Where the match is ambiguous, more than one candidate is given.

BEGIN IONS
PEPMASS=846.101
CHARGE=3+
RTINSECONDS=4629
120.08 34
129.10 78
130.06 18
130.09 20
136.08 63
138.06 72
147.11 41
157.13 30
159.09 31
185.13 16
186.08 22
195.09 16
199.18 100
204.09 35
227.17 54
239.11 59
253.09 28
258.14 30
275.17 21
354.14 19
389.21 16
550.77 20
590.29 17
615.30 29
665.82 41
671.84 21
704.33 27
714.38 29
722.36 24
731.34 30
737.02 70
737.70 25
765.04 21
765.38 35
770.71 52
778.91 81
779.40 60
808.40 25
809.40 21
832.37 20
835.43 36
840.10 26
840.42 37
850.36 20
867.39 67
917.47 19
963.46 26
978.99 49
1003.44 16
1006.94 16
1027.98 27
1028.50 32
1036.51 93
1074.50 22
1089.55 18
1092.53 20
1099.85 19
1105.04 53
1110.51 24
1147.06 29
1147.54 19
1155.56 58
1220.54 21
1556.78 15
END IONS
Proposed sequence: ILTHDSSIRYLQEIYNSNNQK
Confidence: 99%
Mods: none
Share of listed intensity explained: 63%
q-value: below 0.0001
Protein match: Fibrinogen gamma chain (FGG, P02679)
Protein positions: 126-146
Observed mass: 2535.281 Da
Termini: one end was not made by the enzyme
Order not shown by the fragments: S6-Q12, S17-N18
Fragment annotation: y1-H2O (129.10) | y1-NH3 (130.09) | imm Y (136.08) | y1 (147.11) | a2 (199.18) | b2 (227.17) | internal TH (239.11) | internal HD (253.09) | y2-NH3 (258.14) | y2 (275.17) | internal THD (354.14) | y3 (389.21) | y5 (590.29) | y6 (704.33) | b12++ (714.38) | y18+++ (737.02) | y19+++ (770.71) | b13++ (778.91) | y20+++ (808.40) | b14++ (835.43) | precursor-H2O+++ (840.10) | precursor-NH3+++ (840.42) | y7-NH3 (850.36) | y7 (867.39) | y8-NH3 (963.46) | y16++ (978.99) | y17-NH3++ (1027.98) | y17++ (1036.51) | y18++ (1105.04) | y19-NH3++ (1147.06) | y19++ (1155.56) | y10-NH3 (1220.54) | b13 (1556.78)

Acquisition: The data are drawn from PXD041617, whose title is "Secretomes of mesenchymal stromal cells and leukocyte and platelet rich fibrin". The sample is from Homo sapiens. Recorded for this sample: material: L-PRF conditioned medium; extract: conditioned medium, 3 kDa ultrafiltration. Cleaved with trypsin. Instrument: LTQ Orbitrap Elite; fragmentation: HCD.